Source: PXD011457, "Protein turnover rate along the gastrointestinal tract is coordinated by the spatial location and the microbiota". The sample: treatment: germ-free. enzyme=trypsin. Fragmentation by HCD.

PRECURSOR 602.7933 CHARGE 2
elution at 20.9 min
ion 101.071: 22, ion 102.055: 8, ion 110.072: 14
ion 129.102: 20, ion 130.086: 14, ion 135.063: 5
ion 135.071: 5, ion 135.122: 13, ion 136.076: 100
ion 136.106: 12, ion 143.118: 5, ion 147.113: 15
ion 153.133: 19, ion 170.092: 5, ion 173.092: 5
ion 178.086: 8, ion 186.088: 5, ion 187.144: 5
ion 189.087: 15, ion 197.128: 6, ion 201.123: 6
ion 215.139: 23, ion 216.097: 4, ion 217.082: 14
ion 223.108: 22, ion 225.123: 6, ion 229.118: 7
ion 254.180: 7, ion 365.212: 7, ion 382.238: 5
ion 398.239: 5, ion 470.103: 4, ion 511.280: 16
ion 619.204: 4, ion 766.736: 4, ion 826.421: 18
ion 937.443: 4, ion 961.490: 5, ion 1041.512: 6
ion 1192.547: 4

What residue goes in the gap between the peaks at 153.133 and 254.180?
The residue mass of threonine (T) is 101.048, which matches the gap of 101.047.

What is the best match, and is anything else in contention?
YSQSDLEQTK[+6.0201] [0.99]

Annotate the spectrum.
153.133	y1
254.180	y2
382.238	y3
511.280	y4
826.421	y7
1041.512	y9
135.122	y1-H2O
136.106	y1-NH3
365.212	y3-NH3
223.108	a2
201.123	int. DL-CO
216.097	int. SQ
229.118	int. DL
101.071	Q immonium
102.055	E immonium
136.076	Y immonium

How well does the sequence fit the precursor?
We calculate m/z 602.7930, so the error is +0.5 ppm.

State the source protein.
Structural maintenance of chromosomes protein 1A (Smc1a, Q9CU62), residues 714 to 723.